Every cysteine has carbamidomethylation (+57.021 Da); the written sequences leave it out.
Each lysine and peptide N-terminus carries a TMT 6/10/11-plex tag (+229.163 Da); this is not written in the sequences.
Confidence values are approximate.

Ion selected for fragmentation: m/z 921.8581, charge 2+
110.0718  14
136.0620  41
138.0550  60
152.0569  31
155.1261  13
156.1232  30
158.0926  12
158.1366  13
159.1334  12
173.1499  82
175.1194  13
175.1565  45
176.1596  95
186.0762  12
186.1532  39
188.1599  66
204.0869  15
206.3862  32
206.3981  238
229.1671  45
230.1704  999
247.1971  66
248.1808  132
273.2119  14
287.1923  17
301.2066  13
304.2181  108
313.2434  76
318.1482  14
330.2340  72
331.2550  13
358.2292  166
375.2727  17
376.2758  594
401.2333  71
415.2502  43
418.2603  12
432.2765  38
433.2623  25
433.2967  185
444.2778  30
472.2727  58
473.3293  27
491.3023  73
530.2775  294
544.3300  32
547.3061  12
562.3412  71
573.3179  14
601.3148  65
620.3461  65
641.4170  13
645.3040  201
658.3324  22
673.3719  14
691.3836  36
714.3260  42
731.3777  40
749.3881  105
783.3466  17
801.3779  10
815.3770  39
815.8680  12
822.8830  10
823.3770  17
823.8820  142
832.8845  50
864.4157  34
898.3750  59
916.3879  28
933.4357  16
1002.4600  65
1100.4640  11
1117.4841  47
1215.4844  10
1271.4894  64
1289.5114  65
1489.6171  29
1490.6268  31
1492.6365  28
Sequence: QGDDS[Phospho]S[Phospho]DEEDK [99%]
Mods: phosphorylation on S5 and phosphorylation on S6
Calculated mass: 1841.7011 Da
Bonds covered: 9 of 10
Organism: Homo sapiens
Neutral mass: 1841.702 Da
Order not shown by the fragments: none
Labelled peaks: intact tag at 230.1704 | y(1) at 376.2758 | b(3) at 530.2775 | b(4) at 645.3040 | b(1) at 358.2292 | y(4) at 749.3881 | y(2) at 491.3023 | a(1) at 330.2340 | y(3) at 620.3461 | b(2) at 415.2502 | b(5)-H3PO4 at 714.3260 | y(4)-H2O at 731.3777 | y(5) at 864.4157 | y(6)-H3PO4 at 933.4357

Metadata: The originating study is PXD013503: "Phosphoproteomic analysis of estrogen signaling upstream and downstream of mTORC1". Sampled organism(s): Homo sapiens. Instrument of acquisition: Q Exactive.